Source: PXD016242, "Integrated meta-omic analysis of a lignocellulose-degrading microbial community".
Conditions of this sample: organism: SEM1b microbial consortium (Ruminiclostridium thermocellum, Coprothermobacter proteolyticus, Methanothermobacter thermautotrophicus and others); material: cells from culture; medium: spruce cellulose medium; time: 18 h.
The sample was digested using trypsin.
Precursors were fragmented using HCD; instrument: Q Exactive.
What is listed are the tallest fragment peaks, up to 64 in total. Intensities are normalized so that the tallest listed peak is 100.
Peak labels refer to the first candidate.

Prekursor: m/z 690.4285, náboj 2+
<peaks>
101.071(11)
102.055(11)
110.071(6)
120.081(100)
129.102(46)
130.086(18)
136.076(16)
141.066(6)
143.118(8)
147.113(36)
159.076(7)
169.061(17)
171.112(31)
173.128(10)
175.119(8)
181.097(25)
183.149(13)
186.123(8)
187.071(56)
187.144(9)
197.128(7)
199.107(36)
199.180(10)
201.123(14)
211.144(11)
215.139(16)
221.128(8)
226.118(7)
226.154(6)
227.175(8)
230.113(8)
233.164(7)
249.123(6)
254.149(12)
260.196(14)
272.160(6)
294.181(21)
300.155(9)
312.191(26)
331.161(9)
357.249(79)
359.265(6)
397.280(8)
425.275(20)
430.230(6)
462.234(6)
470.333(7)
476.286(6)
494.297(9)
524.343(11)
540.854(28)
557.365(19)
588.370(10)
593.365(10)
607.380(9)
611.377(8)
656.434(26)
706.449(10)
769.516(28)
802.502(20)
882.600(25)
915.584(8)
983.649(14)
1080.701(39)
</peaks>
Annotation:
* 147.113 = y1 +K
* 260.196 = y2 +L
* 357.249 = y3 +P
* 470.333 = y4 +I
* 557.365 = y5 +S
* 656.434 = y6 +V
* 769.516 = y7 +L
* 882.600 = y8 +L
* 983.649 = y9 +T
* 1080.701 = y10 +P
* 540.854 = y10 2+
* 187.071 = b2 +EG
* 300.155 = b3 +I
* 129.102 = y1-H2O
* 130.086 = y1-NH3
* 169.061 = b2-H2O
* 102.055 = a1
* 159.076 = a2
* 272.160 = a3
* 143.118 = internal GI-CO
* 171.112 = internal GI
* 173.128 = internal SI-CO
* 181.097 = internal PT-H2O
* 183.149 = internal IP-CO
* 187.144 = internal TL-CO
* 197.128 = internal TL-H2O
* 199.107 = internal PT
* 199.180 = internal LL-CO
* 201.123 = internal SI
* 211.144 = internal IP
* 215.139 = internal TL
* 227.175 = internal LL
* 294.181 = internal IPT-H2O
* 312.191 = internal IPT
* 425.275 = internal IPTL
* 524.343 = internal PTLLV
* 611.377 = internal PTLLVS
First choice: EGIPTLLVSIPLK [confident, 99%]
Formula: C65H114N14O18
Calculated monoisotopic mass: 1378.8436 Da
Error: -0.8 ppm
Share of listed intensity explained: 70%
Backbone bonds with an ion: 11 of 12
Protein's organism: Acetivibrio thermocellus
Measured neutral mass: 1378.842 Da
Order taken from the database: E1-G2
Likely co-fragmented peptide: GKDPFM(ox)AAATFILTTQVLK, charge 3, m/z 690.04; its peaks: b2 186.123, y3 359.265, y5 588.370, y7 802.502, y8 915.584